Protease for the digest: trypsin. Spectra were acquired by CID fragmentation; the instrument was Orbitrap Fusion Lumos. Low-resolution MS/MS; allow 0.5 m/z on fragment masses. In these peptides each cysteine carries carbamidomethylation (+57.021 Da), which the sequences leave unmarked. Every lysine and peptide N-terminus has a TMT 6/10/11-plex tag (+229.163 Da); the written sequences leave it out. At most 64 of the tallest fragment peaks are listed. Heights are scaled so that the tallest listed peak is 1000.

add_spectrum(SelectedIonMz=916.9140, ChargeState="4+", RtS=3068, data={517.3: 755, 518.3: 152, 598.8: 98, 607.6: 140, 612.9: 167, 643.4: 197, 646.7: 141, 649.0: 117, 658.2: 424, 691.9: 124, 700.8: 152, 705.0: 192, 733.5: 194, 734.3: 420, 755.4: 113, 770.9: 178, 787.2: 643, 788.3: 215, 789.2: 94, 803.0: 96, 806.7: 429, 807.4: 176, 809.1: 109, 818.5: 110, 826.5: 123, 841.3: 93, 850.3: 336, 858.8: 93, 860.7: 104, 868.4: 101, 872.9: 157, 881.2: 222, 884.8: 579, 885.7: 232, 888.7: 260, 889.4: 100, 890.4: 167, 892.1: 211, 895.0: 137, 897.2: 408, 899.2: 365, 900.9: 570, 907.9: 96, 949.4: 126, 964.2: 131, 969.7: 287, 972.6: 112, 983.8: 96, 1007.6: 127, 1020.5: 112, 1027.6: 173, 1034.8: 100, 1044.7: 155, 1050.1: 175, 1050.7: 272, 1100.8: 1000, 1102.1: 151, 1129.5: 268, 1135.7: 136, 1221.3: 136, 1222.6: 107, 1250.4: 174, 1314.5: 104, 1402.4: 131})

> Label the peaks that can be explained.
517.3,y5
734.3,y7 +GC
949.4,y9 +SQ
1020.5,y10 +A
612.9,y12^2 +GM(ox)
705.0,y14^2 +PS
733.5,y15^2 +G
826.5,y17^2 +GE
658.2,b11^2
770.9,b13^2 +PE
806.7,b14^2 +A
850.3,b15^2 +S
964.2,b17^2 +LD
1007.6,b18^2 +S
1100.8,b20^2 +GE
1221.3,b23^2 +GPS
1402.4,b27^2
983.8,y20^2 or y30^3
1027.6,b8 or y21^2
518.3,y5 isotope

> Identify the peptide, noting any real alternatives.
LQGTSSHSADTPEASLDSGEGPSGM(ox)ASQGCPSASR, 0.99

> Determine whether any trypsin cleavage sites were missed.
Missed cleavages: none.